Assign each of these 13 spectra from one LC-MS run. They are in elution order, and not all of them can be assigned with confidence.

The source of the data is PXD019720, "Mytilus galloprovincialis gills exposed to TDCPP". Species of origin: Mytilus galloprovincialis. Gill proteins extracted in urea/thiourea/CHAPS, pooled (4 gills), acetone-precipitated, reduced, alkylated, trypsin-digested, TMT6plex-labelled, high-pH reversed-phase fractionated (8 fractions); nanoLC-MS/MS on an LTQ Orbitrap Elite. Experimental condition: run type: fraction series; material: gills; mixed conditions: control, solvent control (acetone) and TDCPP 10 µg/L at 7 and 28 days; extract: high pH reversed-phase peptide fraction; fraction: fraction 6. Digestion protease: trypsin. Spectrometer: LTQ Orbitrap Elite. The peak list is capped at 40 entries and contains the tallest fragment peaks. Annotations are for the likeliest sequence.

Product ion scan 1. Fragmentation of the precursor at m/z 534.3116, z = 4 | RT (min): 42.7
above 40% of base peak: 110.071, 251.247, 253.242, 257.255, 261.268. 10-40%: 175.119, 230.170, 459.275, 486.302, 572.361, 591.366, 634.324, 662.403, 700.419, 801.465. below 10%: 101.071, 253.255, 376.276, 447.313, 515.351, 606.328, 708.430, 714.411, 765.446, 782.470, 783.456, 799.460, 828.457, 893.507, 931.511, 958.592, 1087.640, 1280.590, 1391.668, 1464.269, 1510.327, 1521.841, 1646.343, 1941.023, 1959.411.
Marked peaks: none
Proposed peptide: none found

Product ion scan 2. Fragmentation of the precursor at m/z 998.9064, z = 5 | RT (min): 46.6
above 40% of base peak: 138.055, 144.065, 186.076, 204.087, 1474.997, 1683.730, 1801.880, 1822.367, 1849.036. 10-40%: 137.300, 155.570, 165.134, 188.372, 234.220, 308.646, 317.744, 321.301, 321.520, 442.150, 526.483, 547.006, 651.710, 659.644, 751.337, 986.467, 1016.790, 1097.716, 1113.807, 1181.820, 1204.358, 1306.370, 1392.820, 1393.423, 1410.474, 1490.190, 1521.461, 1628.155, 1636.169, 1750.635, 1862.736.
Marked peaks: none
Proposed peptide: no reliable match

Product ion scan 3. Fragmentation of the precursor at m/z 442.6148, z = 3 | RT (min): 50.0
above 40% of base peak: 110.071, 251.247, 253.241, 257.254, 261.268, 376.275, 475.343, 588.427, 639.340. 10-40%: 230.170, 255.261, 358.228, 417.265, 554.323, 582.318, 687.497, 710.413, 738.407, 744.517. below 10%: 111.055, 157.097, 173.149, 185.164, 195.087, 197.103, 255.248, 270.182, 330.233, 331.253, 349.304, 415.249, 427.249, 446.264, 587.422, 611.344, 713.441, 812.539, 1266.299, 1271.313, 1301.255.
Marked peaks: y1 376.275 | y2 475.343 | y3 588.427 | y4 687.497 | b4 639.340 | b5 738.407 | a4 611.344 | a5 710.413 | internal-GH 195.087 | imm(H) 110.071 | tag ion 230.170
Proposed peptide: (tmt)-NGHTVIVK(tmt) (likely, 65%)

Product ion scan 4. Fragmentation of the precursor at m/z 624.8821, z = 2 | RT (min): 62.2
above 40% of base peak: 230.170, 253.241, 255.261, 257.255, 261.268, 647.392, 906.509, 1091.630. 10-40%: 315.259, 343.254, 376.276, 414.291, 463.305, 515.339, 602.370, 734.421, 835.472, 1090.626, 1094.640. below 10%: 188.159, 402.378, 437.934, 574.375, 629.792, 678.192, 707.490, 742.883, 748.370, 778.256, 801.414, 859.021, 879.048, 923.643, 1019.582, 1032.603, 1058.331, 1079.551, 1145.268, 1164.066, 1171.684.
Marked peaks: y1 376.276 | y4 734.421 | y5 835.472 | y6 906.509 | b1 343.254 | b2 414.291 | b3 515.339 | a1 315.259 | tag ion 230.170
Proposed peptide: (tmt)-LATETQK(tmt) (unlikely, 35%)

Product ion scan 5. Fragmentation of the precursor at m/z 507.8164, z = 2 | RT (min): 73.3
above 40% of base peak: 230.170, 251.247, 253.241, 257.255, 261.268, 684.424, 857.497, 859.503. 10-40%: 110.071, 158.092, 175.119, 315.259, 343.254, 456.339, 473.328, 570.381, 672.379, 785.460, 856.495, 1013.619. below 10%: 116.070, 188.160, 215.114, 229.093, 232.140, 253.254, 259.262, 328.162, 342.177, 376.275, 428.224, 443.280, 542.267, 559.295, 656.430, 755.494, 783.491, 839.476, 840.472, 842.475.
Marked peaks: y1 175.119 | y2 232.140 | y5 559.295 | y6 672.379 | b1 343.254 | b2 456.339 | b3 570.381 | b4 684.424 | b5 783.491 | y1-NH3 158.092 | y2-NH3 215.114 | y4-NH3 428.224 | y5-NH3 542.267 | a1 315.259 | a4 656.430 | a5 755.494 | internal-NNV 328.162 | internal-INN 342.177 | tag ion 230.170
Proposed peptide: (tmt)-LINNVGR (probable, 90%)
Formula: C41[13C]4H80N13[15N]O12 | Precursor error: -0.2 ppm | Taxon: Mytilus galloprovincialis

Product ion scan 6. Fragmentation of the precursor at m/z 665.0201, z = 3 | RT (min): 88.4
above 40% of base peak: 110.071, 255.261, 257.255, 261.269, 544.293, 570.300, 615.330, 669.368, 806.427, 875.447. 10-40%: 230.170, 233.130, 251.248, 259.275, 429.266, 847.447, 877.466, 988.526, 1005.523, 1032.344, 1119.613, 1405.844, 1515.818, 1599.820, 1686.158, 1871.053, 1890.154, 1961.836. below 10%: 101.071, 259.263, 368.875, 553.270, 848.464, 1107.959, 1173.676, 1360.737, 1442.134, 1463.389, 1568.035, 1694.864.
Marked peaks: none
Proposed peptide: unidentified

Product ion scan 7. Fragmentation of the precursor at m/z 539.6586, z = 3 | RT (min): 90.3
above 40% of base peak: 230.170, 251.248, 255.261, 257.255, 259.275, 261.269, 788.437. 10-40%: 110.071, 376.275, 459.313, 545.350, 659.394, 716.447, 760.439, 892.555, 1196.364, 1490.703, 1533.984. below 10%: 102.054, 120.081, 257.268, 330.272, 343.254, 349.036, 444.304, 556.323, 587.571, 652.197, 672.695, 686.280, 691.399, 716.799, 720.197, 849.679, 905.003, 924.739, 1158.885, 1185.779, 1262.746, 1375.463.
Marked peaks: none
Proposed peptide: not identified

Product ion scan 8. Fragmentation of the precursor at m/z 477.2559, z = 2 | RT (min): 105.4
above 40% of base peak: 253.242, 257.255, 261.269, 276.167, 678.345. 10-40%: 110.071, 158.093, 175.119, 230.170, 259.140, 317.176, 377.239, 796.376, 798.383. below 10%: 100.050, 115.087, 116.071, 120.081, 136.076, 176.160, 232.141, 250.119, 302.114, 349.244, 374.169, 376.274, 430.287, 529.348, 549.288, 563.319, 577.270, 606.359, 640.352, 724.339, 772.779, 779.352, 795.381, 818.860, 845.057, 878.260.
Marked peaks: none
Proposed peptide: no reliable match

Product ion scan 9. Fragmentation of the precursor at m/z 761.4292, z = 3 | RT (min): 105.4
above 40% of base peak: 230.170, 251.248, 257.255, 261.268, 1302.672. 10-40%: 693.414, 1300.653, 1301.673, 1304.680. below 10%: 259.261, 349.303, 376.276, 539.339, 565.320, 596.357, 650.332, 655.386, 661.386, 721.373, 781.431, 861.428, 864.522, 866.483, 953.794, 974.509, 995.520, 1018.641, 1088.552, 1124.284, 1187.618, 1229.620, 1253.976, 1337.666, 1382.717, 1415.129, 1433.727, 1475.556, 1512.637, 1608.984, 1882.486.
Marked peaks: y1 376.276 | y2 539.339 | y3 596.357 | y4 693.414 | b4 661.386 | b5 1018.641 | tag ion 230.170
Proposed peptide: (tmt)-GNFIK(tmt)VEDNNPGYK(tmt) (probable, 90%)
Formula: C95[13C]12H167N22[15N]3O29 | Precursor error: -0.8 ppm | Taxon: Mytilus galloprovincialis

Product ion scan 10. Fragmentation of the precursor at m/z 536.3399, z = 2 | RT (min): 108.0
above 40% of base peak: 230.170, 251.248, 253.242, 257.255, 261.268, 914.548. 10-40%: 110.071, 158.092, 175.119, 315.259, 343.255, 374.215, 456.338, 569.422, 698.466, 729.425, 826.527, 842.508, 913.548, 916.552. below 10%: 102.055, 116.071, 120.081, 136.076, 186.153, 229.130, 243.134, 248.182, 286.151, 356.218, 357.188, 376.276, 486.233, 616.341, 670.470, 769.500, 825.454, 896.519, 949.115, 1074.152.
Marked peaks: y1 175.119 | y4 374.215 | y6 616.341 | y7 729.425 | b1 343.255 | b2 456.338 | b3 569.422 | b4 698.466 | b5 769.500 | b6 826.527 | y1-NH3 158.092 | y2-NH3 229.130 | y3-NH3 286.151 | y4-NH3 357.188 | y5-NH3 486.233 | a1 315.259 | a4 670.470 | internal-LLE 356.218 | imm(E) 102.055 | tag ion 230.170
Proposed peptide: (tmt)-LLLEAGAR (probable, 95%)
Formula: C45[13C]4H87N12[15N]O13 | Precursor error: +0.2 ppm | Taxon: Mytilus galloprovincialis

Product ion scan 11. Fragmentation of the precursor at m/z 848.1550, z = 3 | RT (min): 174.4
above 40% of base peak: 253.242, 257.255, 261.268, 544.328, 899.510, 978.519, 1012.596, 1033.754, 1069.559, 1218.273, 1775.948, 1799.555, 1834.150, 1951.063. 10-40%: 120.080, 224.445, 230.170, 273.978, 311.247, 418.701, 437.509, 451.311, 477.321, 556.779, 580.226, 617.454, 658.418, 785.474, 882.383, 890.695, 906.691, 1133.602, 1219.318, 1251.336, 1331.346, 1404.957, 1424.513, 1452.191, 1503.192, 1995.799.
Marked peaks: y2 477.321 | y7 978.519 | b3 544.328 | b5 785.474 | b6 899.510 | b7 1012.596 | tag ion 230.170
Proposed peptide: (tmt)-ISNIQNLPLTAGISEDAVTK(tmt) (probable, 90%)
Formula: C106[13C]8H194N26[15N]2O36 | Precursor error: +0.5 ppm | Taxon: Mytilus galloprovincialis

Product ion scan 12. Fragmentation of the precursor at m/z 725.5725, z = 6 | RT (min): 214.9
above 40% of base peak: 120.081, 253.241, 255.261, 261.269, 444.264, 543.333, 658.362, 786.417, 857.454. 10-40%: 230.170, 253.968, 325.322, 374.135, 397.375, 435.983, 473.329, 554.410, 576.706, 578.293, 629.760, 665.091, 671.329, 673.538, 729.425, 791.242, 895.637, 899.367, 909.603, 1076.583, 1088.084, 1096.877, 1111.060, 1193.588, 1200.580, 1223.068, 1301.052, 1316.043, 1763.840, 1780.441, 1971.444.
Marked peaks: y2 473.329 | b2 444.264 | b3 543.333 | b4 658.362 | b5 786.417 | b6 857.454 | y6-NH3 909.603 | imm(F) 120.081 | tag ion 230.170
Proposed peptide: (tmt)-DVVDQAFEALDK(tmt)DHSGK(tmt)LDFDEFLIALRPK(tmt) (possible, 60%)

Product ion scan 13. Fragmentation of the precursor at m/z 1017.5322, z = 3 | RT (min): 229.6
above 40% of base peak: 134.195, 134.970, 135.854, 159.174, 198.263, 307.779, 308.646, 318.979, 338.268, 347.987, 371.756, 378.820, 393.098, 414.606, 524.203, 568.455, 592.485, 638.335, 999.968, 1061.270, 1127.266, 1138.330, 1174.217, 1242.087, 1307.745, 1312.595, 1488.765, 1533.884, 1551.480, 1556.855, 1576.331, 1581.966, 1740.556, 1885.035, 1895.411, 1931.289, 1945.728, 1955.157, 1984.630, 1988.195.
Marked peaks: none
Proposed peptide: no reliable match